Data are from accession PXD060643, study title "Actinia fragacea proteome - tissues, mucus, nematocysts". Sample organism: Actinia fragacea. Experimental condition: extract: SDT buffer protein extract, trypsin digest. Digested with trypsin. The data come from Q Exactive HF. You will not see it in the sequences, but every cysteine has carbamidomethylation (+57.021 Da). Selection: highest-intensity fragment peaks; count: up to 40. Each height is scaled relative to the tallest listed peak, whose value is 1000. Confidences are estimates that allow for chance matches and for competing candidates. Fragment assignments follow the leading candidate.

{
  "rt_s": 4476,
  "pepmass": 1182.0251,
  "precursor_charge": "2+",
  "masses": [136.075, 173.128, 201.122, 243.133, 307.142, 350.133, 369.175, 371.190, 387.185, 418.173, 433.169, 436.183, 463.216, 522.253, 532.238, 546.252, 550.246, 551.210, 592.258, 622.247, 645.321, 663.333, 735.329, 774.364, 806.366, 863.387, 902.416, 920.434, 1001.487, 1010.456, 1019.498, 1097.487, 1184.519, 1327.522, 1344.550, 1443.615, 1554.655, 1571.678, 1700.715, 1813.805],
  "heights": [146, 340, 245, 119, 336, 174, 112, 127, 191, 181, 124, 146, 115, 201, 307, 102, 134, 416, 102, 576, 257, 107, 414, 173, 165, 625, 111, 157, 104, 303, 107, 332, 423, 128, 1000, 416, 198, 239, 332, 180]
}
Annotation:
y12: 1344.55
y8: 863.39
y5: 622.25
y11: 1184.52
y4: 551.21
y13: 1443.62
y6: 735.33
a2: 173.13
y2: 307.14
y10: 1097.49
y15: 1700.72
b5-H2O: 532.24
y9: 1010.46
b6-H2O: 645.32
b2: 201.12
y14: 1571.68
a5: 522.25
y14-NH3: 1554.66
b4: 387.19
y3-H2O: 418.17
y16: 1813.81
int EGY: 350.13
b7-H2O: 774.36
y7: 806.37
b8: 920.43
y3: 436.18
imm(Y): 136.08
b5: 550.25
y12-NH3: 1327.52
int LEQ: 371.19
int LE: 243.13
int EGYL: 463.22
b4-H2O: 369.18
b8-H2O: 902.42
b9: 1019.50
b6: 663.33
b9-H2O: 1001.49
Best candidate: TVEGYLEQVCSSFGALADECK
Reliability: 0.99
Modified residues: only the fixed ones; Formula: C100H155N25O37S2; Calculated mass: 2362.0457 Da; Error: -4.3 ppm; Protein match: Prosaposin-like (LOC116298099, A0A6P8I3B0); Residues: 85-105; Residues whose order the peaks leave open: T1-V2, E3-G4, C20-K21